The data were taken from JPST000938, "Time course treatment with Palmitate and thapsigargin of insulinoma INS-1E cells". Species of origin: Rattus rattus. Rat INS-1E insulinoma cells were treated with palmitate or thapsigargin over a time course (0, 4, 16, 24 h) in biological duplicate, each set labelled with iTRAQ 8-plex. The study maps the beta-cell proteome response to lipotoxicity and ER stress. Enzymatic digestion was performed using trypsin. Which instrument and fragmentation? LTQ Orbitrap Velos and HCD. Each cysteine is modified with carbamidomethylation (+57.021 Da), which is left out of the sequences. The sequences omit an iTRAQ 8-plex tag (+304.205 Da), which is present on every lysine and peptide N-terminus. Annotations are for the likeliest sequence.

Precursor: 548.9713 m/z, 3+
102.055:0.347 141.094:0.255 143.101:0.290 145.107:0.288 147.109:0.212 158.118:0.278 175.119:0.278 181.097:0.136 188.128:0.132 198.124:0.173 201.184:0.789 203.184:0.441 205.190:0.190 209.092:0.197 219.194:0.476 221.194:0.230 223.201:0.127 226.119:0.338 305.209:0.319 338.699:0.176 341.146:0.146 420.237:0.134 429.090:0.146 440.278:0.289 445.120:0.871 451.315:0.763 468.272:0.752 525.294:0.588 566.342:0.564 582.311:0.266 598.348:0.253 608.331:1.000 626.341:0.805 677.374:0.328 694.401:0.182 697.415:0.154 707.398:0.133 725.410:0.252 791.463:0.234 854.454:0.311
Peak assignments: 102.055 = imm. E; 198.124 = PQ-CO internal; 226.119 = PQ internal; 305.209 = cleaved tag; 338.699 = y3-H2O^2; 341.146 = PQD internal; 440.278 = a1; 451.315 = y1; 468.272 = b1; 525.294 = b2; 566.342 = y2; 598.348 = a3; 608.331 = b3-H2O; 626.341 = b3; 677.374 = y3-NH3; 694.401 = y3; 697.415 = a4; 707.398 = b4-H2O; 725.410 = b4; 854.454 = b5
Candidate sequences:
  YGTVEPQDK | 99%
Modified residues: only the fixed ones
Formula: C59[13C]14H117N17[15N]2O23
Calculated mass: 1643.8980 Da
Mass error: -3.6 ppm
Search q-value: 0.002
Protein: Vacuolar protein sorting-associated protein 18 homolog (Vps18, F7F0E9)
Protein positions: 844-852